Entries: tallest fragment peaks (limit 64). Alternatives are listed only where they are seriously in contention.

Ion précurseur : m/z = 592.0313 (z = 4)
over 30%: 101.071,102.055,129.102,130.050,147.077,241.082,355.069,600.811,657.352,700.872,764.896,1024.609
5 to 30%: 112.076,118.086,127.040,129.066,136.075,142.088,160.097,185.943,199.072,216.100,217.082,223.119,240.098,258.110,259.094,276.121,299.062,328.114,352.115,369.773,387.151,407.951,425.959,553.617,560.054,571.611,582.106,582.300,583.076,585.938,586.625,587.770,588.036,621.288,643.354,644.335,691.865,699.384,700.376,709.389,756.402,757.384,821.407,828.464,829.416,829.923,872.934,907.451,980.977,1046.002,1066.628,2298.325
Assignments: [(147.077, "y1"), (276.121, "y2"), (129.102, "b2++"), (600.811, "b10++"), (657.352, "b11++"), (700.872, "b12++"), (764.896, "b13++"), (829.416, "b14++"), (872.934, "b15++"), (582.300, "b15+++"), (980.977, "b17++"), (129.066, "y1-H2O"), (130.050, "y1-NH3"), (258.110, "y2-H2O"), (259.094, "y2-NH3"), (387.151, "y3-H2O"), (691.865, "b12-H2O++"), (907.451, "b16-H2O++"), (587.770, "prec-NH3++++"), (199.072, "int(ES-H2O)"), (216.100, "int(SQ)"), (217.082, "int(ES)"), (101.071, "Q immonium"), (102.055, "E immonium"), (829.923, "b14++ 13C")]
Rank 1: KKLEKEEEEGISQESSEEEQ
Confidence in the match: 0.99
Formula: C96H157N25O44
Share of listed intensity explained: 56%
Backbone bonds with an ion: 10 of 19
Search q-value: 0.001
Protein: High mobility group protein HMG-I/HMG-Y (HMGA1, P17096)
Protein's organism: Homo sapiens
Observed mass: 2364.096 Da
Stretches of unproven order: L3-G10, S16-E17

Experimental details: The sample material stems from Homo sapiens. Recorded for this sample: genotype: CPE knockout. Keep in mind that nobody digested this sample with a protease before measuring it. MS used: Orbitrap Exploris 480.